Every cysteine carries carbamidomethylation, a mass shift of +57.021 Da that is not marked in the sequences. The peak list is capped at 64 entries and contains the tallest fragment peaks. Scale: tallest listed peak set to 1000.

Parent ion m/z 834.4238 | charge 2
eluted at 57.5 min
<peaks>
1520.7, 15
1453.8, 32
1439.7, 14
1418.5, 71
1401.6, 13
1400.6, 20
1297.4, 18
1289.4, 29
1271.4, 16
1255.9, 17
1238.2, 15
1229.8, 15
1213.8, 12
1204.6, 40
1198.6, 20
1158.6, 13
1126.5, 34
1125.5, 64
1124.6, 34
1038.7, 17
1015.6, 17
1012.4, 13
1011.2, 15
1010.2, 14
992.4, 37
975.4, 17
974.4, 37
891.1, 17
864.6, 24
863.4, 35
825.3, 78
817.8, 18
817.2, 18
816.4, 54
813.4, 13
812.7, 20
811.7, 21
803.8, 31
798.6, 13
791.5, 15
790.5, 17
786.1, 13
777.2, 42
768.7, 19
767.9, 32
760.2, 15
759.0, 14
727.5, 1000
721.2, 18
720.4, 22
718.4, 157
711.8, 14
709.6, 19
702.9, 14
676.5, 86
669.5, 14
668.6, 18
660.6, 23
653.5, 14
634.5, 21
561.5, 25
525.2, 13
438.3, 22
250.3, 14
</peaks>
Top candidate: TLPTGCFNTPSIEK(+6.02)P, probability 99%
Modifications: a heavy SILAC label on K14
Calculated monoisotopic mass: 1666.8332 Da
Precursor mass error: -0.1 ppm
Explained intensity: 59%
Bond coverage: 4 of 14
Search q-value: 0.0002
Protein's organism: Mus musculus
Observed mass: 1666.833 Da
Order not shown by the fragments: T1-L2, P3-T9, P10-I12, K14-P15
What each peak is: 676.5 y6, 1453.8 y13, 727.5 y13^2, 992.4 b9, 1289.4 b12, 1418.5 b13, 718.4 y13-H2O^2, 974.4 b9-H2O, 1400.6 b13-H2O, 863.4 a8, 825.3 precursor-H2O^2

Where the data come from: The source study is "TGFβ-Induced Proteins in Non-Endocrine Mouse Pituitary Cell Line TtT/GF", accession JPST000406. The sample originates from Mus musculus. Conditions of this sample: strain: TtT/GF; material: cultured cells; silac mix: vehicle (light) and SB431542 TGFβ receptor I inhibitor (heavy); fraction: fraction 24. Digestion enzyme: trypsin. The mass spectrometer was LTQ Orbitrap. Fragment m/z values are accurate only to about 0.5.